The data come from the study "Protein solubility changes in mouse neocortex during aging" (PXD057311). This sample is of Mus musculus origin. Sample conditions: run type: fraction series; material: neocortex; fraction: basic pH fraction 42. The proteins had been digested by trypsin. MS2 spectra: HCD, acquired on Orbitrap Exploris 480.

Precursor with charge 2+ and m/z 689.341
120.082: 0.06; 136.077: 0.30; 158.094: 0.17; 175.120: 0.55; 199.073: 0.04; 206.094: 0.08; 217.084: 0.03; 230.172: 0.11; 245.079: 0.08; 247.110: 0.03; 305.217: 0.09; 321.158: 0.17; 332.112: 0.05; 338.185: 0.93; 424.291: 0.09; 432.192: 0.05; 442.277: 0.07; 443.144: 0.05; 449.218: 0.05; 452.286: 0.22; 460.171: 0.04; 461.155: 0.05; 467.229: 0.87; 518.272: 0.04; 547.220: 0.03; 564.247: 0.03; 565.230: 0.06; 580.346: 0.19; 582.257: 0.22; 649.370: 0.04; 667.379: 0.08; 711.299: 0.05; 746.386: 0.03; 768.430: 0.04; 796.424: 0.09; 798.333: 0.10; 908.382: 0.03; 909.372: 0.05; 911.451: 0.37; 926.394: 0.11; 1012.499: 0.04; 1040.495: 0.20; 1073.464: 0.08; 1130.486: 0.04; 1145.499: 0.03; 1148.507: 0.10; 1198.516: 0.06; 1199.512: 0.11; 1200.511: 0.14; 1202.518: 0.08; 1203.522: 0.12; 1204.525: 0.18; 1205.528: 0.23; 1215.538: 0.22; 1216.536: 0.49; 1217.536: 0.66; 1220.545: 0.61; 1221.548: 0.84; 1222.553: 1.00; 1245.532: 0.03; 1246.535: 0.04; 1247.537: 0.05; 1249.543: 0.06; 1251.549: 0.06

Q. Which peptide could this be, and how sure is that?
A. [TMTpro]-FQSEDEYR
Match probability: 0.99

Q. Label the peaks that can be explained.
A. immonium F = 120.082, immonium Y = 136.077, y1-NH3 = 158.094, y1 = 175.120, internal SE-H2O = 199.073, internal SE = 217.084, internal ED = 245.079, tag ion = 305.217, y2-NH3 = 321.158, internal SED = 332.112, y2 = 338.185, a1 = 424.291, y3-H2O = 449.218, b1 = 452.286, internal QSED = 460.171, internal SEDE = 461.155, y3 = 467.229, y4-H2O = 564.247, y4-NH3 = 565.230, b2 = 580.346, y4 = 582.257, b3-H2O = 649.370, b3 = 667.379, y5 = 711.299, a4 = 768.430, b4 = 796.424, y6 = 798.333, y7-H2O = 908.382, y7-NH3 = 909.372, b5 = 911.451, y7 = 926.394, a6 = 1012.499, b6 = 1040.495

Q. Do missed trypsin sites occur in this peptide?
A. It has none.

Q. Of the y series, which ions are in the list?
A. y1, y2, y3, y4, y5, y6 and y7.

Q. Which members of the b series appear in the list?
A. b1, b2, b3, b4, b5 and b6.